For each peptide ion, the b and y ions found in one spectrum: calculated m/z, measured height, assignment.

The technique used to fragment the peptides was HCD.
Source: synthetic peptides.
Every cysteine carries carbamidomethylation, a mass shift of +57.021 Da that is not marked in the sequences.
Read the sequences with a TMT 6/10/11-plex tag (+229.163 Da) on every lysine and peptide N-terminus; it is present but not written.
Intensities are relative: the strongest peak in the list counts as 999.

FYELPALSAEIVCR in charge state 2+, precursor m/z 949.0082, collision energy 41
```text
1. 175.12: 300 [y_1]
2. 335.15: 90 [y_2]
3. 377.24: 639 [b_1]
4. 434.22: 70 [y_3]
5. 540.30: 430 [b_2]
6. 547.30: 240 [y_4]
7. 669.34: 999 [b_3]
8. 676.34: 50 [y_5]
9. 747.38: 60 [y_6]
10. 782.43: 549 [b_4]
11. 834.41: 80 [y_7]
12. 879.48: 50 [b_5]
13. 947.50: 50 [y_8]
14. 950.52: 210 [b_6]
15. 1018.53: 50 [y_9]
16. 1063.60: 40 [b_7]
17. 1115.59: 410 [y_10]
18. 1150.63: 20 [b_8]
19. 1221.67: 10 [b_9]
20. 1228.67: 140 [y_11]
21. 1350.71: 40 [b_10]
22. 1357.71: 50 [y_12]
23. 1520.78: 70 [y_13]
```

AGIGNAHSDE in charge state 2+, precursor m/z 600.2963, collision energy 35
```text
1. 148.06: 70 [y_1]
2. 425.74: 390 [b_7++]
3. 469.26: 260 [b_8++]
4. 471.31: 90 [b_3]
5. 487.18: 150 [y_4]
6. 526.77: 390 [b_9++]
7. 528.33: 90 [b_4]
8. 642.38: 500 [b_5]
9. 713.41: 999 [b_6]
10. 850.47: 40 [b_7]
```

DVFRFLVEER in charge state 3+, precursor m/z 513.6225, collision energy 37
```text
1. 175.12: 729 [y_1]
2. 304.16: 969 [y_2]
3. 345.20: 400 [b_1]
4. 374.22: 380 [b_4++]
5. 433.20: 250 [y_3]
6. 444.27: 559 [b_2]
7. 447.76: 100 [b_5++]
8. 474.77: 40 [y_7++]
9. 532.27: 599 [y_4]
10. 548.30: 60 [y_8++]
11. 553.83: 370 [b_7++]
12. 591.33: 290 [b_3]
13. 597.84: 739 [y_9++]
14. 618.35: 999 [b_8++]
15. 645.36: 470 [y_5]
16. 682.87: 490 [b_9++]
17. 792.43: 679 [y_6]
18. 948.53: 20 [y_7]
19. 1007.59: 40 [b_6]
```

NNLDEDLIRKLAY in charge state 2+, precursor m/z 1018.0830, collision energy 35
```text
1. 253.12: 20 [y_2]
2. 344.21: 460 [b_1]
3. 458.26: 460 [b_2]
4. 496.83: 20 [y_6++]
5. 553.37: 420 [y_7++]
6. 571.34: 260 [b_3]
7. 610.88: 130 [y_8++]
8. 656.86: 120 [b_9++]
9. 675.40: 659 [y_9++]
10. 686.37: 999 [b_4]
11. 723.46: 270 [y_4]
12. 732.92: 80 [y_10++]
13. 789.46: 40 [y_11++]
14. 815.41: 210 [b_5]
15. 835.49: 230 [b_10++]
16. 846.48: 70 [y_12++]
17. 879.56: 110 [y_5]
18. 892.03: 320 [b_11++]
19. 927.55: 410 [b_12++]
20. 930.44: 749 [b_6]
21. 992.65: 90 [y_6]
22. 1043.52: 130 [b_7]
23. 1105.73: 709 [y_7]
24. 1156.60: 100 [b_8]
25. 1220.76: 110 [y_8]
26. 1312.71: 70 [b_9]
27. 1349.80: 280 [y_9]
28. 1464.83: 80 [y_10]
29. 1577.91: 40 [y_11]
```